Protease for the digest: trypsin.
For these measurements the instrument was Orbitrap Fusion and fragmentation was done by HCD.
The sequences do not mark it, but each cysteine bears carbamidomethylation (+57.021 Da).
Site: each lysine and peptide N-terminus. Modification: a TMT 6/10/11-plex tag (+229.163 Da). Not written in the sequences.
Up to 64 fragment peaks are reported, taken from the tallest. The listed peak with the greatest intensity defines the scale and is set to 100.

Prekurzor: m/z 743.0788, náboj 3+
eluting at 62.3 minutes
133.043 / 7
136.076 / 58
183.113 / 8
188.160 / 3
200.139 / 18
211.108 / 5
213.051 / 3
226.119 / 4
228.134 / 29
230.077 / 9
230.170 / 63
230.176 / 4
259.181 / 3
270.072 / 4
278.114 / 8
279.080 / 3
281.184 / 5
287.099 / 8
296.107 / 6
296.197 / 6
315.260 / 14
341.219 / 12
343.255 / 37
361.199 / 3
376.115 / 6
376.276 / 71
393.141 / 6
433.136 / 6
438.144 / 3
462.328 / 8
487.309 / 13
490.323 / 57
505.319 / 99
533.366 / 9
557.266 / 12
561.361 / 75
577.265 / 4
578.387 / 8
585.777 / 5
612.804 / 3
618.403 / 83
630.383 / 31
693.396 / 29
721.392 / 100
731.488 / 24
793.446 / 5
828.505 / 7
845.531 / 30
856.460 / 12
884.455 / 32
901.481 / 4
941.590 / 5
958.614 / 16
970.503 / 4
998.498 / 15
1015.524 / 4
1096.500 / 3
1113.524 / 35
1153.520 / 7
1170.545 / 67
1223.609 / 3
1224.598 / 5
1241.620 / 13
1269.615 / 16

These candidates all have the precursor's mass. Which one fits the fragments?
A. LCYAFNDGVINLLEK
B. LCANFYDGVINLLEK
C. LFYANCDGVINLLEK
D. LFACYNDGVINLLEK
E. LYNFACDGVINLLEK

Candidate D.

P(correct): 0.99
Fragment annotation: 721.392 b4, 505.319 y2, 618.403 y3, 561.361 b3, 376.276 y1, 1170.545 b8, 230.170 intact tag, 136.076 Imm-Y, 490.323 b2, 343.255 b1, 1113.524 b7, 884.455 b5, 845.531 y5, 228.134 internal IN, 693.396 a4, 731.488 y4, 200.139 internal IN-CO, 1269.615 b9, 958.614 y6, 998.498 b6, 315.260 a1, 487.309 y2-H2O, 1241.620 a9, 856.460 a5, 341.219 internal INL, 230.077 internal ND, 533.366 a3, 278.114 internal YN, 462.328 a2, 287.099 internal NDG, 133.043 Imm-C(cam), 1153.520 b8-NH3, 828.505 y5-NH3, 393.141 internal YND, 941.590 y6-NH3, 970.503 a6, 438.144 internal CYN, 1096.500 b7-NH3